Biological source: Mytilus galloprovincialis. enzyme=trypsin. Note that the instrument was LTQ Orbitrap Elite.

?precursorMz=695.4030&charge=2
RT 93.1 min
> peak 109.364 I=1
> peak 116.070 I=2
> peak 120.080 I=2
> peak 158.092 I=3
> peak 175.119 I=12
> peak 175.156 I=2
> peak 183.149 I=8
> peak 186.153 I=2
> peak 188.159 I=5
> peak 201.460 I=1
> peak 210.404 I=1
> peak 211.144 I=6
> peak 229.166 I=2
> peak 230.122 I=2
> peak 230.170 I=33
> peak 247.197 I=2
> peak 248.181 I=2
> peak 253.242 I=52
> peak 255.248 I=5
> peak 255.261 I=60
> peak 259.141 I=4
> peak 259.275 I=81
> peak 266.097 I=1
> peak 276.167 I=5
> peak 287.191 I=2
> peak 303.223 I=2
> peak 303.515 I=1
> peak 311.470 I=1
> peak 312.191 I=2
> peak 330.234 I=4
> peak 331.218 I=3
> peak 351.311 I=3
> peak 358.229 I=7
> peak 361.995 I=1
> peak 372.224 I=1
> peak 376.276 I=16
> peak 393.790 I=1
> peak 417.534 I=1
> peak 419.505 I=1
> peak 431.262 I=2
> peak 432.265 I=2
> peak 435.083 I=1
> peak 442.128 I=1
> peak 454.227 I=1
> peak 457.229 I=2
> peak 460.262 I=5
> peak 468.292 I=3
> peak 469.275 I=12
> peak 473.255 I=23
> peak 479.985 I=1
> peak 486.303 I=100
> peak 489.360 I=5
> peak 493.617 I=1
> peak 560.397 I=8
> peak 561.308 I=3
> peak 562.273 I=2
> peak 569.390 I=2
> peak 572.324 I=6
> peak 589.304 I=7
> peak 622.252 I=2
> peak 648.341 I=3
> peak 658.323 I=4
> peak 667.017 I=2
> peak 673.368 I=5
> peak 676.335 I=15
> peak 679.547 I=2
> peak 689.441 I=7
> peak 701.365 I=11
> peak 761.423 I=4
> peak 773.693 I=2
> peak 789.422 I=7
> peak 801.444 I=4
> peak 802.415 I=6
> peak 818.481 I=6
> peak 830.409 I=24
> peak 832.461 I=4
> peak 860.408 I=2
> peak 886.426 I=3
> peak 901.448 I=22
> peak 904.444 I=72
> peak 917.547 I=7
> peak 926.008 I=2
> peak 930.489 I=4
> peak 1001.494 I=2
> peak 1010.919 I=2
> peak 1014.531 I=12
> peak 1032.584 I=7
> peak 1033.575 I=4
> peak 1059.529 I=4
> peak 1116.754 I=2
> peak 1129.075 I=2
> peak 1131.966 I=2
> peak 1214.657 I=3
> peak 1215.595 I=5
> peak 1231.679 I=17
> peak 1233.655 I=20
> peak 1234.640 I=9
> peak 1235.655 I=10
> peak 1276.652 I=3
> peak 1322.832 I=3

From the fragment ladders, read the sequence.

Converting the precursor at m/z 695.4030 (2+) to neutral mass gives 1388.791 Da.

The y-ion series, read from the C-terminus, with a start of 19.018 (water plus a proton):
y1 376.276: +357.258 = K(+229.16)
y2 489.360: +113.084 = L/I
y3 560.397: +71.037 = A
y4 689.441: +129.044 = E
y5 818.481: +129.040 = E
y6 917.547: +99.066 = V
y7 1032.584: +115.037 = D
Last y ion to MH+: 357.21 = Q with the terminal +229.16

b ions read from the N-terminal end; the starting point is a proton (1.007):
b1 358.229: +357.222 = Q with the terminal +229.16
b2 473.255: +115.026 = D
b3 572.324: +99.069 = V
b4 701.365: +129.041 = E
b5 830.409: +129.044 = E
b6 901.448: +71.039 = A
b7 1014.531: +113.083 = L/I
Gap between the last b ion and the whole peptide (MH+, less water): 357.26 = K(+229.16)

This spectrum was matched to [+229.1629]-QDVEEAIK[+229.1629], which has a computed mass of 1388.792 Da. These steps cannot tell L from I.

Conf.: 0.99
Fragment assignments: 376.276 -> y1+ | 489.360 -> y2+ | 560.397 -> y3+ | 689.441 -> y4+ | 818.481 -> y5+ | 917.547 -> y6+ | 1032.584 -> y7+ | 358.229 -> b1+ | 473.255 -> b2+ | 572.324 -> b3+ | 701.365 -> b4+ | 830.409 -> b5+ | 901.448 -> b6+ | 1014.531 -> b7+ | 330.234 -> a1+ | 673.368 -> a4+ | 802.415 -> a5+ | 230.170 -> whole tag
Looks chimeric with: [+229.1629]-TEESLDPITR/2 at m/z 695.37, with 175.119 -> y1+ | 276.167 -> y2+ | 460.262 -> b2+ | 486.303 -> y4+ | 589.304 -> b3+ | 676.335 -> b4+ | 789.422 -> b5+ | 801.444 -> y7+ | 904.444 -> b6+ | 930.489 -> y8+ | 1001.494 -> b7+ | 1059.529 -> y9+